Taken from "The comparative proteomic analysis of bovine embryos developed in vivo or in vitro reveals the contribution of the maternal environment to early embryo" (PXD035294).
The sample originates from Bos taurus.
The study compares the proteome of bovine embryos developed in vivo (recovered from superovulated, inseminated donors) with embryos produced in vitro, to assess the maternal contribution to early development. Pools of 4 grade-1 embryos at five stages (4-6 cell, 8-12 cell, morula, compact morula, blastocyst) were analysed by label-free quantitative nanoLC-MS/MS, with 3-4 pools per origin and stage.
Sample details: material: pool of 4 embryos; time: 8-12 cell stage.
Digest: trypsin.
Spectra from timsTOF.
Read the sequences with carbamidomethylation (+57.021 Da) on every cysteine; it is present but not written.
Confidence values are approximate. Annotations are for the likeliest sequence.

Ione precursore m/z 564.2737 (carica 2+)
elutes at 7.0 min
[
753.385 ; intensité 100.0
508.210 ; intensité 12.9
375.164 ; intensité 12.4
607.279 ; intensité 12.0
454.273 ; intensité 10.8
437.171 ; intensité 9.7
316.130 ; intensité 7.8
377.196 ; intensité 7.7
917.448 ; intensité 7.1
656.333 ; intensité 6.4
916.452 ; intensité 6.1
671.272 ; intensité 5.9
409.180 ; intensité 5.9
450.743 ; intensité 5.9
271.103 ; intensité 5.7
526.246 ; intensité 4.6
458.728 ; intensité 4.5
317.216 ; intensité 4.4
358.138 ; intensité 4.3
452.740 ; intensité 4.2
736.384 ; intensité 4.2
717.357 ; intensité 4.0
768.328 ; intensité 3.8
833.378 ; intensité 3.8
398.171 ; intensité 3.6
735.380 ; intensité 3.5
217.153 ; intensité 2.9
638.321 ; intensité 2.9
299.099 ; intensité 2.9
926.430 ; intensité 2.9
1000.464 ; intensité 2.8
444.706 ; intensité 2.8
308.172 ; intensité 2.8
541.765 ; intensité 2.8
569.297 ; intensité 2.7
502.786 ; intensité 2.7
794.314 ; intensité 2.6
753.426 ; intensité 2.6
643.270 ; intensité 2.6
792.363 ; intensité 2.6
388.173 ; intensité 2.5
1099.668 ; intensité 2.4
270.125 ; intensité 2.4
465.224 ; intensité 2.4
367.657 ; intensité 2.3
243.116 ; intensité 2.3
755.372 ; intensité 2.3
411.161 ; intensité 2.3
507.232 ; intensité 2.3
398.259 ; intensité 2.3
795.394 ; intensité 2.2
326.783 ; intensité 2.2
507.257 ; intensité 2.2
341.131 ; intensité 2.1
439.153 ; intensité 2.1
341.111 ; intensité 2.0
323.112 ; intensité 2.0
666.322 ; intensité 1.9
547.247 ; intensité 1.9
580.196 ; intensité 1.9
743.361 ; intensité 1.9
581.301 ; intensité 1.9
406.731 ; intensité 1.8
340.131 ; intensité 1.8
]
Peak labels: y3 at 317.216, y4 at 454.273, y5 at 569.297, y6 at 656.333, y7 at 753.385, y7++ at 377.196, y8 at 916.452, y8++ at 458.728, y9++ at 507.257, b3 at 375.164, y6-H2O at 638.321, y7-H2O at 735.380, b3-NH3 at 358.138, b7-NH3 at 794.314, internal HAV at 308.172, internal SDHA at 411.161, internal PSDHA at 508.210, internal PSDHAV at 607.279, y8 isotope at 917.448
Shortlist:
1. NPYPSDHAVK: 99%
Modified residues: none | Chemical formula: C50H74N14O16 | Calculated monoisotopic mass: 1126.5407 Da | Matched intensity: 59% | Cleavages seen: 7 of 9 | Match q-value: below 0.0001 | Protein match: Importin subunit alpha-8 (KPNA7, C1JZ66) | Location: 228-237 | Organism: Bos taurus | Observed mass: 1126.533 Da